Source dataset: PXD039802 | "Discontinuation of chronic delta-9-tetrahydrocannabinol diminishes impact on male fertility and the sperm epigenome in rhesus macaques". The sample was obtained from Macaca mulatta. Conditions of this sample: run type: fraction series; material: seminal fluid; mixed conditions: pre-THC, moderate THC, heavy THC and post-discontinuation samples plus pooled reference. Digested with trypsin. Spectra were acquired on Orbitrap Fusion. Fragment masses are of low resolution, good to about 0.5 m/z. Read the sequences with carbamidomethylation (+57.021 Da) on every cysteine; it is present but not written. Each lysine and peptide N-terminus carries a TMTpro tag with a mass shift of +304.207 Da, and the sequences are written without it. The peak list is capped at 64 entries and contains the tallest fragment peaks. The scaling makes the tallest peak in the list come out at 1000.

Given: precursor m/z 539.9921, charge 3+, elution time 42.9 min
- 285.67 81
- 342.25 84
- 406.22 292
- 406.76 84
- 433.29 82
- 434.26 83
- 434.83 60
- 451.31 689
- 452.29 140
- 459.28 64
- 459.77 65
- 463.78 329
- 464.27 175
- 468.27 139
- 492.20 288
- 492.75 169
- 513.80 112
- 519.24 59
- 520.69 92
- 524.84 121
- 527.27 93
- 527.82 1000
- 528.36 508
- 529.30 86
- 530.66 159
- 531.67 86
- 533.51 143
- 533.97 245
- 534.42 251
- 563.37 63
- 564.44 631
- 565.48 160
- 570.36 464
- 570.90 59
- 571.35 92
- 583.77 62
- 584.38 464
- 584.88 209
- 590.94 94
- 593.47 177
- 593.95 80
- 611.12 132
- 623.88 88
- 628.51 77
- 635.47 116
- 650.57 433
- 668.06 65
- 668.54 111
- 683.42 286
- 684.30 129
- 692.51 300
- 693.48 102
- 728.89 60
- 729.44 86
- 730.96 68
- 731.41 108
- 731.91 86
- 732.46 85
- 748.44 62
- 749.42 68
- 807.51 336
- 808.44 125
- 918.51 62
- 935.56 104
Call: QHIQDGALK - near certain
Formula: C59[13C]14H122N16[15N]4O20
Calculated mass: 1616.9495 Da
Backbone bonds with an ion: 8 of 8
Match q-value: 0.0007
Neutral mass: 1616.954 Da
Matched peaks:
- 285.67 81 "b2²⁺"
- 342.25 84 "b3²⁺"
- 406.22 292 "b4²⁺"
- 406.76 84 "unknown"
- 433.29 82 "b1"
- 434.26 83 "unknown"
- 434.83 60 "unknown"
- 451.31 689 "y1"
- 452.29 140 "y1 isotope"
- 459.28 64 "y6-H2O²⁺"
- 459.77 65 "unknown"
- 463.78 329 "b5²⁺"
- 464.27 175 "unknown"
- 468.27 139 "y6²⁺"
- 492.20 288 "b6²⁺"
- 492.75 169 "unknown"
- 513.80 112 "unknown"
- 519.24 59 "unknown"
- 520.69 92 "unknown"
- 524.84 121 "y7²⁺"
- 527.27 93 "unknown"
- 527.82 1000 "b7²⁺"
- 528.36 508 "unknown"
- 529.30 86 "unknown"
- 530.66 159 "unknown"
- 531.67 86 "unknown"
- 533.51 143 "unknown"
- 533.97 245 "unknown"
- 534.42 251 "unknown"
- 563.37 63 "unknown"
- 564.44 631 "y2"
- 565.48 160 "y2 isotope"
- 570.36 464 "b2"
- 570.90 59 "unknown"
- 571.35 92 "unknown"
- 583.77 62 "unknown"
- 584.38 464 "b8²⁺"
- 584.88 209 "unknown"
- 590.94 94 "unknown"
- 593.47 177 "y8²⁺"
- 593.95 80 "unknown"
- 611.12 132 "unknown"
- 623.88 88 "unknown"
- 628.51 77 "unknown"
- 635.47 116 "y3"
- 650.57 433 "unknown"
- 668.06 65 "unknown"
- 668.54 111 "unknown"
- 683.42 286 "b3"
- 684.30 129 "b3 isotope"
- 692.51 300 "y4"
- 693.48 102 "y4 isotope"
- 728.89 60 "unknown"
- 729.44 86 "unknown"
- 730.96 68 "unknown"
- 731.41 108 "unknown"
- 731.91 86 "unknown"
- 732.46 85 "unknown"
- 748.44 62 "unknown"
- 749.42 68 "unknown"
- 807.51 336 "y5"
- 808.44 125 "y5 isotope"
- 918.51 62 "y6-NH3"
- 935.56 104 "y6"